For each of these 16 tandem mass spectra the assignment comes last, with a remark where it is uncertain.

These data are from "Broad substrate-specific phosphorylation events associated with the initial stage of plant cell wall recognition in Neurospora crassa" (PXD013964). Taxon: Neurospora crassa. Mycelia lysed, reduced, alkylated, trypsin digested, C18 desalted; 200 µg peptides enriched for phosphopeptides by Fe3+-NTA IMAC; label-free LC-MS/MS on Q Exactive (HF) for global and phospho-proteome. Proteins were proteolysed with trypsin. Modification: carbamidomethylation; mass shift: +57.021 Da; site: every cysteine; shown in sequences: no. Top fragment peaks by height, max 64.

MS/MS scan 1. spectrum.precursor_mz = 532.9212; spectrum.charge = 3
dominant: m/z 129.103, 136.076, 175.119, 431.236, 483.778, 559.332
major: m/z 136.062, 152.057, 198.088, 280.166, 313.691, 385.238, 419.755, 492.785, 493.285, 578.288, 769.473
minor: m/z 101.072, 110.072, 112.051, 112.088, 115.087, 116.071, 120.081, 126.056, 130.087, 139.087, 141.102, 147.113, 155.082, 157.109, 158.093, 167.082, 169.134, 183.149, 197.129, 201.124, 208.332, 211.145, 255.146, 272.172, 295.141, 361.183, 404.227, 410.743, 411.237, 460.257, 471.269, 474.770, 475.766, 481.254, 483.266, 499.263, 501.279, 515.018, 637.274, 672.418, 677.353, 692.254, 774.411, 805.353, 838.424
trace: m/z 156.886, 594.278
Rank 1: KLDEQQSVS[Phospho]PASAR at M+1
How sure: 35%
Other candidates: KLDEQQS[Phospho]VSPASAR at M+1, 20%; NRGS[Phospho]GASLPVGGTSTR, 15%
Peak labels (first sequence): {"175.119": "y1", "404.227": "y4", "501.279": "y5", "157.109": "y1-H2O", "158.093": "y1-NH3", "483.266": "y5-H2O", "101.072": "Q immonium", "112.088": "R-NH3 immonium"}

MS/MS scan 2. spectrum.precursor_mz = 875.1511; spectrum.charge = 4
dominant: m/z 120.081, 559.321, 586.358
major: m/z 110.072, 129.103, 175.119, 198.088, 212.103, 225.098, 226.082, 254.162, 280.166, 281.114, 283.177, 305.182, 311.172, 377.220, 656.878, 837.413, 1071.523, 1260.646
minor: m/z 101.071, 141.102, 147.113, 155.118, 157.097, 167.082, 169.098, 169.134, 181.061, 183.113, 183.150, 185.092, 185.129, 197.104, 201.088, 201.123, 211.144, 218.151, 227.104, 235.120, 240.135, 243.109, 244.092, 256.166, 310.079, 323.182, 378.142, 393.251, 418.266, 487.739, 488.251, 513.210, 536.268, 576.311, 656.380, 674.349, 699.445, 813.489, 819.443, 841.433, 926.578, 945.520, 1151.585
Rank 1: QNPPLS[Phospho]PSTSSHTSTSSFSLTSNPHYDPSVTR at M+1
How sure: 25%
Peak labels: {"175.119": "y1", "559.321": "y5", "280.166": "y5 2+", "674.349": "y6", "837.413": "y7", "487.739": "y8 2+", "1071.523": "y9", "536.268": "y9 2+", "243.109": "b2", "225.098": "b2-H2O", "226.082": "b2-NH3", "101.071": "a1", "378.142": "PLS[Phospho] internal", "513.210": "PHYD internal", "110.072": "H immonium", "120.081": "F immonium"}

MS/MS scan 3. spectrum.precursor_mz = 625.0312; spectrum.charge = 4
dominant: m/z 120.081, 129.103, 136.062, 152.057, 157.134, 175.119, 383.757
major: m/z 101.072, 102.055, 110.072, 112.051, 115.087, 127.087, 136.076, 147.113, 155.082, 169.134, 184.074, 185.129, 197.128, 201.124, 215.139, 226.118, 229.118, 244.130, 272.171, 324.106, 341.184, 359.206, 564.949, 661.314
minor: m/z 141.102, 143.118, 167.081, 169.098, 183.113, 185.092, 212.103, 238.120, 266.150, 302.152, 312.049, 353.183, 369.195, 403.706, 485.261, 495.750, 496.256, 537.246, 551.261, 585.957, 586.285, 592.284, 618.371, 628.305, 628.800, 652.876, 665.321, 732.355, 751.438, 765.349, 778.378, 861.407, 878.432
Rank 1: no peptide assigned

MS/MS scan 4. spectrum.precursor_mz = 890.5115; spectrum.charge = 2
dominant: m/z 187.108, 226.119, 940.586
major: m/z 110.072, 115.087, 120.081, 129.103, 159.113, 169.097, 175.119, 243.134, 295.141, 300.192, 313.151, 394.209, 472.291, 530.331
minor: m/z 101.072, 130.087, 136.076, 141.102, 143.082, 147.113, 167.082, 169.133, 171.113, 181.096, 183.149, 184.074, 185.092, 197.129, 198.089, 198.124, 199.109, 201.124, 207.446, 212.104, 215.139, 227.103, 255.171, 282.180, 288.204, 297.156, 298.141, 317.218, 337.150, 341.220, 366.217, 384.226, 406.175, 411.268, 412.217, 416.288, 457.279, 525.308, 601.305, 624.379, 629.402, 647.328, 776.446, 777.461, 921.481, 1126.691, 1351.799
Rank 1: SVLEPQSVPTLVNVGLK
How sure: 99%
Precursor error: -3.2 ppm
Explained intensity: 46%
Source protein: Thiamine thiazole synthase (NCU06110, Q1K6I4)
Residues: 4-20
Peak labels: {"147.113": "y1", "317.218": "y3", "416.288": "y4", "530.331": "y5", "629.402": "y6", "940.586": "y9", "1126.691": "y11", "1351.799": "y13", "187.108": "b2", "300.192": "b3", "129.103": "y1-H2O", "130.087": "y1-NH3", "169.097": "b2-H2O", "282.180": "b3-H2O", "159.113": "a2", "295.141": "PQS-H2O internal", "313.151": "PQS internal", "384.226": "NVGL internal", "412.217": "PQSV internal", "525.308": "PTLVN internal", "101.072": "Q immonium"}

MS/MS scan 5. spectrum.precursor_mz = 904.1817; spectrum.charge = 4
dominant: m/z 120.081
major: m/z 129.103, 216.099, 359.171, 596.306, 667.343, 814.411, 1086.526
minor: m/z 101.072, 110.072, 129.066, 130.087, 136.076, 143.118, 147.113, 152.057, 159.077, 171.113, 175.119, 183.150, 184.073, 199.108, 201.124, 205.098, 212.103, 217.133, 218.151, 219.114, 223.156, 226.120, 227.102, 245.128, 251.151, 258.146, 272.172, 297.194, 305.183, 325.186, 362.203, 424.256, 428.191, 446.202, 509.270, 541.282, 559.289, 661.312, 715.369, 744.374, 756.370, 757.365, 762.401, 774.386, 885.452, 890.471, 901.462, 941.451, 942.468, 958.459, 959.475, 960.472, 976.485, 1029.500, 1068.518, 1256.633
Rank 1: TNPFNSITTPGGLVS[Phospho]PTAGASSAFGLGSGAFASFGSAK at M+2
How sure: 60%
Other candidates: TNPFNSITTPGGLVSPTAGAS[Phospho]SAFGLGSGAFASFGSAK at M+2, 5%; TNPFNSITT[Phospho]PGGLVSPTAGASSAFGLGSGAFASFGSAK at M+2, 5%; TNPFNSITTPGGLVSPTAGASS[Phospho]AFGLGSGAFASFGSAK at M+2, 5%
Peak labels (first sequence): {"147.113": "y1", "218.151": "y2", "305.183": "y3", "362.203": "y4", "509.270": "y5", "596.306": "y6", "667.343": "y7", "814.411": "y8", "885.452": "y9", "942.468": "y10", "1029.500": "y11", "1086.526": "y12", "1256.633": "y14", "216.099": "b2", "774.386": "b7", "976.485": "b9", "129.103": "y1-H2O", "130.087": "y1-NH3", "201.124": "y2-NH3", "1068.518": "y12-H2O", "756.370": "b7-H2O", "958.459": "b9-H2O", "101.072": "AG-CO internal", "129.066": "AG internal", "143.118": "GL-CO internal", "159.077": "AS internal", "171.113": "GL internal", "199.108": "TP internal", "205.098": "FG internal", "212.103": "NP internal", "217.133": "PF-CO internal", "219.114": "AF internal", "245.128": "PF internal", "258.146": "LGS internal", "325.186": "PGGL internal", "359.171": "NPF internal", "424.256": "PGGLV internal", "446.202": "PFNS internal", "559.289": "PFNSI internal", "120.081": "F immonium"}

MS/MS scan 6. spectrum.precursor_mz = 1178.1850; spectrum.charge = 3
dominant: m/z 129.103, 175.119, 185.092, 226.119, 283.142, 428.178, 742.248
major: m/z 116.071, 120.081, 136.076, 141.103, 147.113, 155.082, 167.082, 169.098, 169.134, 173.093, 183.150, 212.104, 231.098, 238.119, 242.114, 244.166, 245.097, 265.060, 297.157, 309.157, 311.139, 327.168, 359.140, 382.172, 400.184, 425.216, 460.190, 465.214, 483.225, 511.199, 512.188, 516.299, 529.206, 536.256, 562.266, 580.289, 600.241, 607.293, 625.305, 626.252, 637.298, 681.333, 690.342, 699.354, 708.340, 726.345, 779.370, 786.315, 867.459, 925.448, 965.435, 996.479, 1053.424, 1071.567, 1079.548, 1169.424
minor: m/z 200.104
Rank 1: YFATTAAAQATGPLMGAATEAGNPVPSGGEPM[Oxidation]NTS[Phospho]P at M+1
How sure: 75%
Other candidates: YFATTAAAQATGPLMGAATEAGN[Deamidated]PVPSGGEPM[Oxidation]NTS[Phospho]P, 10%
Source protein: Protein phosphatase PP2A regulatory subunit A (NCU00488, A7UVV2)
Residues: 600-635
Peak labels (first sequence): {"116.071": "y1", "742.248": "y6", "1169.424": "y11", "311.139": "b2", "382.172": "b3", "483.225": "b4", "726.345": "b7", "925.448": "b9", "996.479": "b10", "185.092": "y2-H3PO4", "265.060": "y2-H2O", "400.184": "y4-H3PO4", "465.214": "b4-H2O", "637.298": "b6-H2O", "708.340": "b7-H2O", "779.370": "b8-H2O", "283.142": "a2", "200.104": "GAA internal", "242.114": "PSG internal", "327.168": "ATGP internal", "359.140": "PM[Oxidation]N internal", "428.178": "PSGGE internal", "460.190": "PM[Oxidation]NT internal", "120.081": "F immonium", "136.076": "Y immonium"}

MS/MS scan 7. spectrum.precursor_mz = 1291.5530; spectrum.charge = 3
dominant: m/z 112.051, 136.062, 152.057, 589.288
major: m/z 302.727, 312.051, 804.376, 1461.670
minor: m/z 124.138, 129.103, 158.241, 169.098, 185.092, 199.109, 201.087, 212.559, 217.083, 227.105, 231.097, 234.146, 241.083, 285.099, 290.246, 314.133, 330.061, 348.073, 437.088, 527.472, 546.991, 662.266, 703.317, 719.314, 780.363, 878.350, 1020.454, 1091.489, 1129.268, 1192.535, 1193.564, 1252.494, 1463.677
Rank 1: TDGPSS[Phospho]PRPGTATGAEASEETETTPTATATDTNPEESK at M+1
How sure: 60%
Other candidates: TDGPS[Phospho]SPRPGTATGAEASEETETTPTATATDTNPEESK at M+1, 20%
Peak labels (first sequence): {"234.146": "y2", "589.288": "y5", "804.376": "y7", "1020.454": "y9", "1091.489": "y10", "1192.535": "y11", "1461.670": "y14", "217.083": "b2", "878.350": "b8", "129.103": "y1-H2O", "780.363": "b8-H3PO4"}

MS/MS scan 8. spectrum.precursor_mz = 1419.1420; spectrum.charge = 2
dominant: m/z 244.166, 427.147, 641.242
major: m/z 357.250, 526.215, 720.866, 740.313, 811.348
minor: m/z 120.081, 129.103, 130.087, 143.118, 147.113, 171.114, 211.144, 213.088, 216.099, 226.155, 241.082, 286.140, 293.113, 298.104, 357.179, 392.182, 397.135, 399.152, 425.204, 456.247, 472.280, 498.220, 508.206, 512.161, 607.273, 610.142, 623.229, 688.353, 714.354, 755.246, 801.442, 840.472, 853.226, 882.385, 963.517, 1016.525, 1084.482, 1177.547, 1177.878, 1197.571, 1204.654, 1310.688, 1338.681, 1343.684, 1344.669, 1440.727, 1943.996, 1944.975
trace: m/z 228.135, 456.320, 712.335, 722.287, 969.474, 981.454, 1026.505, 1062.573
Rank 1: PGASLGAAPDSDDENPPTESQLSEDLPK
How sure: 90%
Precursor error: -6.8 ppm
Explained intensity: 30%
Source protein: Importin subunit alpha (NCU01249, Q1K6K3)
Residues: 58-85
Peak labels: {"147.113": "y1", "244.166": "y2", "357.250": "y3", "472.280": "y4", "688.353": "y6", "801.442": "y7", "1016.525": "y9", "1343.684": "y12", "1440.727": "y13", "129.103": "y1-H2O", "130.087": "y1-NH3", "226.155": "y2-H2O", "216.099": "GAS internal", "425.204": "PPTE internal"}

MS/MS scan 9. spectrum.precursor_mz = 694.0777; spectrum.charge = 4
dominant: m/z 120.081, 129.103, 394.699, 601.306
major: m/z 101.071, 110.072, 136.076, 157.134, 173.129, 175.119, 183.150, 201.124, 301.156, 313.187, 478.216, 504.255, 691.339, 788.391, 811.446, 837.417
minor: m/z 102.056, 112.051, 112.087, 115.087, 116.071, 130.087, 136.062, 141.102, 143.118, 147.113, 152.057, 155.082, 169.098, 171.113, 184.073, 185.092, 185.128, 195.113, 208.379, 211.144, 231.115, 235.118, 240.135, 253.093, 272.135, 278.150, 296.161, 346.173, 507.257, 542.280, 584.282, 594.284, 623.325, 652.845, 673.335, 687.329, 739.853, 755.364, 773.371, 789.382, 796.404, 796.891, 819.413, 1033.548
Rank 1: RDHS[Phospho]PPTPPPHYNLPPTPPSGSTSR at M+1
How sure: 80%
Other candidates: RDHSPPT[Phospho]PPPHYNLPPTPPSGSTSR at M+1, 10%
Source protein: DNAJ domain-containing protein (NCU00170, Q7RXN8)
Residues: 104-128
Peak labels (first sequence): {"175.119": "y1", "507.257": "y5", "594.284": "y6", "691.339": "y7", "346.173": "y7 2+", "788.391": "y8", "394.699": "y8 2+", "542.280": "y11 2+", "272.135": "b2", "796.891": "y15-H2O 2+", "478.216": "b4-H3PO4", "773.371": "b7-H3PO4", "739.853": "b13-H3PO4 2+", "278.150": "PPT-H2O internal", "296.161": "PPT internal", "110.072": "H immonium", "112.087": "R-NH3 immonium", "136.076": "Y immonium"}

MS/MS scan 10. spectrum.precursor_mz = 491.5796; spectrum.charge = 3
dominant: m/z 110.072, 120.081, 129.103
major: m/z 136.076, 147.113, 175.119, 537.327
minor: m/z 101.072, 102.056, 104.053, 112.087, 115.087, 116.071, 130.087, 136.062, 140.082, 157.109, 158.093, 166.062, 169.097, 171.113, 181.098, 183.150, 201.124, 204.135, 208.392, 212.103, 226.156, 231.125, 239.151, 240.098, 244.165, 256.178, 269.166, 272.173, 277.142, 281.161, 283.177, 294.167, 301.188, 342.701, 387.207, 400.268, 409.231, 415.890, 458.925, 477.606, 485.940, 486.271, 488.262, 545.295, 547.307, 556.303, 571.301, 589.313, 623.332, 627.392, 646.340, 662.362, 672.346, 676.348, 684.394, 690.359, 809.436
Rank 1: VRYS[Phospho]TTFHRPK at M+1
How sure: 70%
Other candidates: VRYST[Phospho]TFHRPK at M+1, 20%; VRYSTT[Phospho]FHRPK at M+1, 5%
Source protein: 60S ribosomal protein L25 (NCU06226, Q7SBS9)
Residues: 39-49
Peak labels (first sequence): {"147.113": "y1", "244.165": "y2", "400.268": "y3", "537.327": "y4", "269.166": "y4 2+", "684.394": "y5", "342.701": "y5 2+", "256.178": "b2", "129.103": "y1-H2O", "130.087": "y1-NH3", "226.156": "y2-H2O", "239.151": "b2-NH3", "120.081": "b2-NH3 2+", "488.262": "b4-H3PO4", "589.313": "b5-H3PO4", "690.359": "b6-H3PO4", "294.167": "HR internal", "110.072": "H immonium", "112.087": "R-NH3 immonium", "136.076": "Y immonium"}

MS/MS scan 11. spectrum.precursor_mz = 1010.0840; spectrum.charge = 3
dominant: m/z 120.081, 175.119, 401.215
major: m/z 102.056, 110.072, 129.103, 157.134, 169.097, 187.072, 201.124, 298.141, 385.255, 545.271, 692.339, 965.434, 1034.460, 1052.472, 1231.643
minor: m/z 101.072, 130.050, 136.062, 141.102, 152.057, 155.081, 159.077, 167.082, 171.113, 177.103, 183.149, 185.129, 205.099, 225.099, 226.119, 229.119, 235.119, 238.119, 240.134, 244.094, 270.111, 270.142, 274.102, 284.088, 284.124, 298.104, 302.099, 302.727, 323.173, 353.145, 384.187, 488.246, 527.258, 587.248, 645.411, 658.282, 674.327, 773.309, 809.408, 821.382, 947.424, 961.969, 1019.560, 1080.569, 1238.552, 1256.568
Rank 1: ALSGES[Phospho]MLDAVEGEDGEGFSGSEFGSPER at M+2
How sure: 50%
Other candidates: ALS[Phospho]GESMLDAVEGEDGEGFSGSEFGSPER at M+2, 35%
Source protein: LAlv9 family protein (NCU07023, V5IMN4)
Residues: 723-751
Peak labels (first sequence): {"175.119": "y1", "401.215": "y3", "488.246": "y4", "545.271": "y5", "692.339": "y6", "821.382": "y7", "965.434": "y9", "1052.472": "y10", "1256.568": "y12", "185.129": "b2", "384.187": "y3-NH3", "527.258": "y5-H2O", "674.327": "y6-H2O", "947.424": "y9-H2O", "1034.460": "y10-H2O", "1238.552": "y12-H2O", "658.282": "b7-H3PO4", "157.134": "a2", "159.077": "GE-CO internal", "171.113": "AV internal", "177.103": "GF-CO internal", "187.072": "GE internal", "201.124": "LS internal", "205.099": "GF internal", "229.119": "LD internal", "244.094": "GEG internal", "274.102": "SGE internal", "284.088": "GED-H2O internal", "302.099": "GED internal", "102.056": "E immonium", "120.081": "F immonium"}

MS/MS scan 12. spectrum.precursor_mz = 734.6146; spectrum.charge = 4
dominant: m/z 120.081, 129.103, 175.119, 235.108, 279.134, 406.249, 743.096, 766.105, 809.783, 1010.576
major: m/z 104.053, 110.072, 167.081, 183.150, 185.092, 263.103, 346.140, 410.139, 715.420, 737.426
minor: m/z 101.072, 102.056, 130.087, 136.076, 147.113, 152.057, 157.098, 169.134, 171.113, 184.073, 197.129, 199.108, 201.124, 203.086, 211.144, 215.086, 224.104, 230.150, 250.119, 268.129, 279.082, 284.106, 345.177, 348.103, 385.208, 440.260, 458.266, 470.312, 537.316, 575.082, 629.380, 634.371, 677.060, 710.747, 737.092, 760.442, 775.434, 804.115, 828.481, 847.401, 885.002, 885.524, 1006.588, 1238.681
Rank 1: DFM[Oxidation]MS[Phospho]PTGSVISRPPLPVDANRPVVR at M+1
How sure: 55%
Other candidates: DFM[Oxidation]MSPTGS[Phospho]VISRPPLPVDANRPVVR at M+1, 15%; DFM[Oxidation]MSPTGSVIS[Phospho]RPPLPVDANRPVVR at M+1, 10%; DFM[Oxidation]MSPT[Phospho]GSVISRPPLPVDANRPVVR at M+1, 5%
Source protein: Btz domain-containing protein (NCU04270, Q7RVU7)
Residues: 424-449
Peak labels (first sequence): {"175.119": "y1", "470.312": "y4", "406.249": "y7 2+", "715.420": "y13 2+", "677.060": "y19 3+", "710.747": "y20 3+", "743.096": "y21 3+", "263.103": "b2", "410.139": "b3", "346.140": "b3-CH4SO", "235.108": "a2", "345.177": "TGSV internal", "104.053": "M immonium", "120.081": "F immonium"}

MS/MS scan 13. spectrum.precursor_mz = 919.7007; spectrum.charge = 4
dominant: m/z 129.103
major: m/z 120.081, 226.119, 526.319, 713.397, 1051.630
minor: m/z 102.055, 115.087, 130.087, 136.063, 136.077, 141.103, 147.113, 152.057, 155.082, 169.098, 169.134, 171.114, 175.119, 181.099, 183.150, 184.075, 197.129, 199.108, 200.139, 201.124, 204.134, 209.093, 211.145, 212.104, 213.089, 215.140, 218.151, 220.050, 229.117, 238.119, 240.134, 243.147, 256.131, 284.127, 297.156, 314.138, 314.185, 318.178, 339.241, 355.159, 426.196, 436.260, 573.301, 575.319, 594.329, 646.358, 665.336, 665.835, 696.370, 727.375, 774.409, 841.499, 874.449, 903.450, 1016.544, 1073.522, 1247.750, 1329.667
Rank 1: NKASATDSANESESAAAKPQEAST[Phospho]PVPIKPQAVNGK at M+2
How sure: 35%
Other candidates: NKASATDSANESESAAAKPQEAS[Phospho]TPVPIKPQAVNGK at M+2, 15%; NKASATDS[Phospho]ANESESAAAKPQEASTPVPIKPQAVNGK at M+2, 10%; NKASATDSANES[Phospho]ESAAAKPQEASTPVPIKPQAVNGK at M+2, 10%
Peak labels (first sequence): {"147.113": "y1", "204.134": "y2", "318.178": "y3", "713.397": "y7", "841.499": "y8", "1051.630": "y10", "526.319": "y10 2+", "1247.750": "y12", "243.147": "b2", "314.185": "b3", "573.301": "b6", "129.103": "y1-H2O", "130.087": "y1-NH3", "696.370": "y7-NH3", "226.119": "b2-NH3", "297.156": "b3-NH3", "339.241": "PIK internal", "102.055": "E immonium"}

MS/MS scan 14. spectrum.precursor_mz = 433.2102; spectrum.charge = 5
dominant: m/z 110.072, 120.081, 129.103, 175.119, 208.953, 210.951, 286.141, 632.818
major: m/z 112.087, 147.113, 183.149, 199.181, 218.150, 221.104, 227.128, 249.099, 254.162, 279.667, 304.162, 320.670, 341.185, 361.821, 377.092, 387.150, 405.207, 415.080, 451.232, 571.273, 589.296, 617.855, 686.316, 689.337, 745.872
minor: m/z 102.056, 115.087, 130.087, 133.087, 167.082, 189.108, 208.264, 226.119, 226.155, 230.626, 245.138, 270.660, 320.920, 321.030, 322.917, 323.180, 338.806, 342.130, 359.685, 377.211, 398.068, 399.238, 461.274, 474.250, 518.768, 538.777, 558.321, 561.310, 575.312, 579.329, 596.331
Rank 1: EHRPS[Phospho]PISTERPDKFER at M+1
How sure: 99%
Explained intensity: 30%
Source protein: Female fertility-7 (ff-7, Q1K622)
Residues: 91-107
Peak labels: {"175.119": "y1", "304.162": "y2", "451.232": "y3", "226.119": "y3 2+", "579.329": "y4", "474.250": "y7 2+", "538.777": "y8 2+", "589.296": "y9 2+", "632.818": "y10 2+", "561.310": "y4-H2O", "249.099": "b2-H2O", "102.056": "a1", "341.185": "PDK internal", "110.072": "H immonium", "112.087": "R-NH3 immonium", "120.081": "F immonium"}

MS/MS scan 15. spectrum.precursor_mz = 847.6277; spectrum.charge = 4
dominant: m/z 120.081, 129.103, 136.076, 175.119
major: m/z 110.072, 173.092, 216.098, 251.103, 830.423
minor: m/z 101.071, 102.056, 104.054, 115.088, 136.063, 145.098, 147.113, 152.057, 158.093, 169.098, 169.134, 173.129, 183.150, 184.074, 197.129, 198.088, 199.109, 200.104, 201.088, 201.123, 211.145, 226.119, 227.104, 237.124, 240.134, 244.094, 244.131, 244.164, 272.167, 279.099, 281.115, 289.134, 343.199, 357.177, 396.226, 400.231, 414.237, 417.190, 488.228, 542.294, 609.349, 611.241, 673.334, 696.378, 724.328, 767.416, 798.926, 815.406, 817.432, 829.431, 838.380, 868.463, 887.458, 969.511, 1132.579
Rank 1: RGS[Phospho]MVINTGYNTNMIDDEYYTTASPIHSR at M+1
How sure: 80%
Peak labels: {"175.119": "y1", "609.349": "y5", "696.378": "y6", "767.416": "y7", "868.463": "y8", "969.511": "y9", "1132.579": "y10", "611.241": "b5", "724.328": "b6", "158.093": "y1-NH3", "357.177": "TASP internal", "102.056": "E immonium", "104.054": "M immonium", "110.072": "H immonium", "136.076": "Y immonium"}

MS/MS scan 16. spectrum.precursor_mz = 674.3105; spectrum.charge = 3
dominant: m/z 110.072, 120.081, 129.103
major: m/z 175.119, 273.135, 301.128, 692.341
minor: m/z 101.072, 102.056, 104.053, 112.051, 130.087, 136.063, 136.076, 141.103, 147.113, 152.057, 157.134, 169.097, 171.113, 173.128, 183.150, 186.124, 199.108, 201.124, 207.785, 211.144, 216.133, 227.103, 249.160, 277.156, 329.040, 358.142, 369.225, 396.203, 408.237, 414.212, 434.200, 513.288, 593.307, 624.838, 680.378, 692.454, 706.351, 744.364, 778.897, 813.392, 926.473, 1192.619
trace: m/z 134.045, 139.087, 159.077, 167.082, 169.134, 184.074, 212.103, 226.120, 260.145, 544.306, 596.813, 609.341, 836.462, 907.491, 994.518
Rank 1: GKDSATST[Phospho]PTSSKPSWFR at M+1
How sure: 30%
Other candidates: GKDS[Phospho]ATSTPTSSKPSWFR at M+1, 15%; GKDSATS[Phospho]TPTSSKPSWFR at M+1, 5%; GKDSAT[Phospho]STPTSSKPSWFR at M+1, 5%
Peak labels (first sequence): {"175.119": "y1", "692.341": "y5", "907.491": "y7", "994.518": "y8", "1192.619": "y10", "596.813": "y10 2+", "186.124": "b2", "169.097": "b2-NH3", "120.081": "F immonium"}